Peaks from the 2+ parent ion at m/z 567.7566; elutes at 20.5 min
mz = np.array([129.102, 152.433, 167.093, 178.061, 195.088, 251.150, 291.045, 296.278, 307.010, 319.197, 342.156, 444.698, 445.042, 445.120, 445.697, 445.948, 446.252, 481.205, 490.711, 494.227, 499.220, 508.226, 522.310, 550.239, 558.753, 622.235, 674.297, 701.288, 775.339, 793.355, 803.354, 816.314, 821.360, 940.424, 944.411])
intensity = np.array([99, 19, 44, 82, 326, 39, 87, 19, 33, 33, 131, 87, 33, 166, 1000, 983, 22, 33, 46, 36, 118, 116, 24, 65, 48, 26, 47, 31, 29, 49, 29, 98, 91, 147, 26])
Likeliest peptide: GHFTEEDKAT
Posterior probability: 0.99
Intensity explained: 29%; Backbone bonds with an ion: 6 of 9; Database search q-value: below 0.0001; Order not fixed by the main ion series: G1-H2, T4-E6
Peaks accounted for:
mz,ion
319.20,y3 +KAT
793.36,y7
940.42,y8 +F
195.09,b2 +GH
342.16,b3 +F
701.29,b6 +TEE
816.31,b7 +D
944.41,b8 +K
508.23,b9++ +A
674.30,y6-H2O
775.34,y7-H2O
499.22,b9-H2O++
167.09,a2
558.75,precursor-H2O++

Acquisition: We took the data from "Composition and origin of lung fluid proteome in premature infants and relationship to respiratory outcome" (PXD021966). The sample analysed here came from Homo sapiens. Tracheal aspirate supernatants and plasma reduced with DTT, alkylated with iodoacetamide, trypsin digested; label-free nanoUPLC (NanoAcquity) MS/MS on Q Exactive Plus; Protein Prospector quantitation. Proteolysis: trypsin. Note that fragmentation was by HCD.